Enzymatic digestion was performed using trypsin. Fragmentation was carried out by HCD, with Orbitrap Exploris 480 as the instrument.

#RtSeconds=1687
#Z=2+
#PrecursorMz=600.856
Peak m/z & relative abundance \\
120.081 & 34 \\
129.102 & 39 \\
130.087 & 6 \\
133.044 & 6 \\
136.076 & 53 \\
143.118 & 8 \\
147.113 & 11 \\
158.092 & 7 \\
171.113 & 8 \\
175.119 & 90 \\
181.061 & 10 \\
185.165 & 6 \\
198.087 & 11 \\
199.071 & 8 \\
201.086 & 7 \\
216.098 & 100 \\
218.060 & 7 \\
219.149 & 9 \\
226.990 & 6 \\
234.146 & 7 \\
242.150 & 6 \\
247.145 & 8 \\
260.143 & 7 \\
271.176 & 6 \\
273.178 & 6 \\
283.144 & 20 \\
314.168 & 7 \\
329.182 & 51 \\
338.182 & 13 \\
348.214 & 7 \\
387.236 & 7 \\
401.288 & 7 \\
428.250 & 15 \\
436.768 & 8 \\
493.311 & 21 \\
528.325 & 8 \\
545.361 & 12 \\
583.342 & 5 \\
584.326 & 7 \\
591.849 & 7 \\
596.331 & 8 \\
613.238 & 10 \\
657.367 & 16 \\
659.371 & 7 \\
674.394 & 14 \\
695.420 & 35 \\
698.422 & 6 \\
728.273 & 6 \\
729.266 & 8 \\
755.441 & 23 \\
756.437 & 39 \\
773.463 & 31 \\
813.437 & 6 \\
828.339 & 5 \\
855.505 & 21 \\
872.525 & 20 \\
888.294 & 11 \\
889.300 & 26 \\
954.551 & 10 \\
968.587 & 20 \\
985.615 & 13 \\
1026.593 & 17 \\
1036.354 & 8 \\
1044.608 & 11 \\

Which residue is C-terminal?
Arginine, R.

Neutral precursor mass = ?
By the relation M = (m/z − 1.00728) × 2, M is 1199.697 Da.

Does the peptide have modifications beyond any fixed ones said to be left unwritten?
No, there is none to report.

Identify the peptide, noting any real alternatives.
SQLVVETIRR - very strong

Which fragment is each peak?
158.092 [y1-NH3], 175.119 [y1], 198.087 [b2-H2O], 199.071 [b2-NH3], 216.098 [b2], 242.150 [internal-QL], 329.182 [b3], 387.236 [y6 2+], 428.250 [b4], 436.768 [y7 2+], 493.311 [y8 2+], 528.325 [y4-NH3], 591.849 [prec-H2O 2+], 657.367 [y5-NH3], 674.394 [y5], 756.437 [y6-NH3], 773.463 [y6], 855.505 [y7-NH3], 872.525 [y7], 968.587 [y8-NH3], 985.615 [y8], 1026.593 [b9]

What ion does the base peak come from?
m/z 216.098 is b2: the first 2 residues (SQ), charge 1+.